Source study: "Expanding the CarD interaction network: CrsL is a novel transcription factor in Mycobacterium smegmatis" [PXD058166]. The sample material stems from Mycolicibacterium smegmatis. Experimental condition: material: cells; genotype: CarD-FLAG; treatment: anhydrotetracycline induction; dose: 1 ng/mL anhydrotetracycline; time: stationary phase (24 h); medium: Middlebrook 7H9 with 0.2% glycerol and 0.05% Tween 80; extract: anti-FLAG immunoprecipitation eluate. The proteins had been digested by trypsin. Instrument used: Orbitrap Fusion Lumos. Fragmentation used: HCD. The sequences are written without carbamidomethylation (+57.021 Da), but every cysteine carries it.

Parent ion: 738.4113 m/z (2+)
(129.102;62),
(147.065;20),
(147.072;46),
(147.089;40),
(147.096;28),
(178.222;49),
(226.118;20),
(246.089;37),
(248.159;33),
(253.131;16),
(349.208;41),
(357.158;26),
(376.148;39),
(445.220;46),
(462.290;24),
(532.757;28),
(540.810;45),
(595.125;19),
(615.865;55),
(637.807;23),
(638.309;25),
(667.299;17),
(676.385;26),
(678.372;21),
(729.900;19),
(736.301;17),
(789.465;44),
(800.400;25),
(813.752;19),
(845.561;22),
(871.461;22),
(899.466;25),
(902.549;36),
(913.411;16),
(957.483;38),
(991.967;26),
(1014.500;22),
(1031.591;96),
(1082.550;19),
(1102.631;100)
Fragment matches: 248.159: y2 +TK | 349.208: y3 +T | 462.290: y4 +L | 676.385: y6 +DV | 789.465: y7 +I | 902.549: y8 +L | 1031.591: y9 +E | 1102.631: y10 +A | 615.865: y11++ +K | 246.089: b2 +MN | 445.220: b4 +KA | 129.102: y1-H2O | 357.158: b3-NH3 | 729.900: precursor-NH3++
Peptide candidates:
* MNKAELIDVLTTK	99%
Chemical formula: C64H114N16O21S | Calculated monoisotopic mass: 1474.8065 Da | Precursor error: +1.0 ppm | Backbone bonds with an ion: 9 of 12 | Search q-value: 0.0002 | Species: Mycolicibacterium smegmatis | Observed mass: 1474.808 Da